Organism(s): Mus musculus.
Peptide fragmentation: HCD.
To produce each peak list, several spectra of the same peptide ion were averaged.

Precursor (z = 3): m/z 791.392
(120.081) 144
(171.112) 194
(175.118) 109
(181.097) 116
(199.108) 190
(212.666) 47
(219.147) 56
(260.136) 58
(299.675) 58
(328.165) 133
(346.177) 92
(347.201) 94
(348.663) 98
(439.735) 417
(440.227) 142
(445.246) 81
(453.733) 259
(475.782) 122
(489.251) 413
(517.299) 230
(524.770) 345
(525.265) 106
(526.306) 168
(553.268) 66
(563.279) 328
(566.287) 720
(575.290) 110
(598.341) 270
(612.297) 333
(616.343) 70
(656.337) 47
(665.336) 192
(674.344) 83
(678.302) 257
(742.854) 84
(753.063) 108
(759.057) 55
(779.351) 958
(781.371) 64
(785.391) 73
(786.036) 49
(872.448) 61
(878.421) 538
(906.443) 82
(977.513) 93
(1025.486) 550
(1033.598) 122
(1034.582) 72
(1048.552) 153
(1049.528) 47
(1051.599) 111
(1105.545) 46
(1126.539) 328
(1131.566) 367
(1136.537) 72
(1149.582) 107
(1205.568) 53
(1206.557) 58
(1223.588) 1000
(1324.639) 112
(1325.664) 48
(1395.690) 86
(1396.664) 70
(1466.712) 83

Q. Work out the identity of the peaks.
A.
120.081 → immonium F
171.112 → internal-TP-CO
175.118 → y1
181.097 → internal-TP-H2O
199.108 → internal-TP
260.136 → b1
299.675 → b4-H3PO4++
328.165 → internal-PTF-H2O
346.177 → internal-PTF
347.201 → y3
348.663 → b4++
445.246 → internal-PTFV
453.733 → b6++
475.782 → b8-H3PO4++
489.251 → b7++
524.770 → b8++
525.265 → b8++ isotope
526.306 → b9-H3PO4++
563.279 → y5
566.287 → b9-H2O++
575.290 → b9++
598.341 → b4-H3PO4
612.297 → y11++
665.336 → b11-H2O++
674.344 → b11++
678.302 → y6
779.351 → y7
785.391 → parent-H2O+++
878.421 → y8
906.443 → b6
1025.486 → y9
1051.599 → b9-H3PO4
1126.539 → y10
1131.566 → b9-H2O
1149.582 → b9
1205.568 → y11-H2O
1206.557 → y11-NH3
1223.588 → y11
1324.639 → y12
1325.664 → y12 isotope
1395.690 → y13
1466.712 → y14

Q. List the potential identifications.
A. (itraq4)-DLRS(ph)PLAATPTFVTDSETAR (99%)

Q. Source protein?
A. Nuclear receptor subfamily 2 group C member 1 (Nr2c1, Q505F1), residues 200 to 219.

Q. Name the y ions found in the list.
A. y1, y3, y5, y6, y7, y8, y9, y10, y11, y12, y13 and y14.

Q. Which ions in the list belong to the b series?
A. b1, b4, b6, b7, b8, b9 and b11.

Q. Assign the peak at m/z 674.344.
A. The ion b11++ gives the peak at m/z 674.344; it corresponds to the first 11 residues (DLRSPLAATPT), charge 2+.